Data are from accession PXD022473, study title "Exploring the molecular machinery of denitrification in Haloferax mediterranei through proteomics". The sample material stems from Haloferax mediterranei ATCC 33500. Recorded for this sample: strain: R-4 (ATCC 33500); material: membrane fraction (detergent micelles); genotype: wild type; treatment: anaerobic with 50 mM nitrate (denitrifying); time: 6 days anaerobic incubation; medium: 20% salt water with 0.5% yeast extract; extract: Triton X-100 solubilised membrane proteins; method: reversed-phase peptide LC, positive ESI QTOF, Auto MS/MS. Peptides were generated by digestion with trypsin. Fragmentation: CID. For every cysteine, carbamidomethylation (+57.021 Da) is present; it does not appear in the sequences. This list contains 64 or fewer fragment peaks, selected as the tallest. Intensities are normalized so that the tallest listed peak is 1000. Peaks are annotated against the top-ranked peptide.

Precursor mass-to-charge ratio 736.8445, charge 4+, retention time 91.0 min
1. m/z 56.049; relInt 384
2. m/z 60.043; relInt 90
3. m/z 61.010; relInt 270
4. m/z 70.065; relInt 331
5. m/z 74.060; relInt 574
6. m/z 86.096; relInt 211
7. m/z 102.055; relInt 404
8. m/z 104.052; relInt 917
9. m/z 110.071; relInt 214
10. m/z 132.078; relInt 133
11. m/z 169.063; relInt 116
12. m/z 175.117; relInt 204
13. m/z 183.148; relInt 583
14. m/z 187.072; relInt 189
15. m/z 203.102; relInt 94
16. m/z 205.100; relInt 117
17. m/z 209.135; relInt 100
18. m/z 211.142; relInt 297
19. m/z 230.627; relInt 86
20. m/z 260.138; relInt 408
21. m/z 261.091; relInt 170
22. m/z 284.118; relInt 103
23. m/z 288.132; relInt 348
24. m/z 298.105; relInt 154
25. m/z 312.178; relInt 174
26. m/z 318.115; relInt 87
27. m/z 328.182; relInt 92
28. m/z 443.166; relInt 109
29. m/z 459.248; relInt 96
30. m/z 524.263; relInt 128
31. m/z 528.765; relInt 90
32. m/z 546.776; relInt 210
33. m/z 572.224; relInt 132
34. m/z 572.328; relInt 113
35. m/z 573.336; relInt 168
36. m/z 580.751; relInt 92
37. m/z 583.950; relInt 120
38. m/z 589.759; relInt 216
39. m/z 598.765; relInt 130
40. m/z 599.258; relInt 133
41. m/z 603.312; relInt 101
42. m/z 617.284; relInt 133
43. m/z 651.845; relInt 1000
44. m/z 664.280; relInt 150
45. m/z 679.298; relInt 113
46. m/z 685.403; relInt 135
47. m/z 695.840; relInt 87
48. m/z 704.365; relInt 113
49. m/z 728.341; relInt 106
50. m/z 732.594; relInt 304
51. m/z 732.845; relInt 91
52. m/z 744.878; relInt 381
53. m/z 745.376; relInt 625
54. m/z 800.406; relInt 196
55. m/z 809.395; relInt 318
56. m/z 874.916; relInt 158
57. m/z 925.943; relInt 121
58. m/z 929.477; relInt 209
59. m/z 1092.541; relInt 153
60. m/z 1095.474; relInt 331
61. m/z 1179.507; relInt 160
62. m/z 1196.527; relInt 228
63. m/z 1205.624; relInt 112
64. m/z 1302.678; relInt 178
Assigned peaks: y1 (175.117), y2 (312.178), y3 (459.248), y4 (572.328), y5 (685.403), y7 (929.477), y8 (1092.541), y8++ (546.776), y9 (1205.624), y9++ (603.312), y10 (1302.678), y10++ (651.845), y12++ (744.878), y13++ (809.395), y14++ (874.916), b2 (288.132), b4 (524.263), b9 (1095.474), b10 (1196.527), b10++ (598.765), b11++ (664.280), y13-H2O++ (800.406), b10-H2O++ (589.759), a1 (74.060), a2 (260.138), precursor-NH3++++ (732.594), PL-CO internal (183.148), EG internal (187.072), PL internal (211.142), ME internal (261.091), Imm-P (70.065), Imm-L/I (86.096), Imm-E (102.055), Imm-M (104.052), Imm-H (110.071), precursor-NH3++++ M+1 (732.845), y12++ M+1 (745.376)
Assignment: TWVHPETDETMEGEPLYEDILFHR
Estimated confidence: 99%
PTMs: none; Theoretical neutral mass: 2943.3385 Da; Explained intensity: 75%; Bonds covered: 15 of 23; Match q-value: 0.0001; Species: Haloferax mediterranei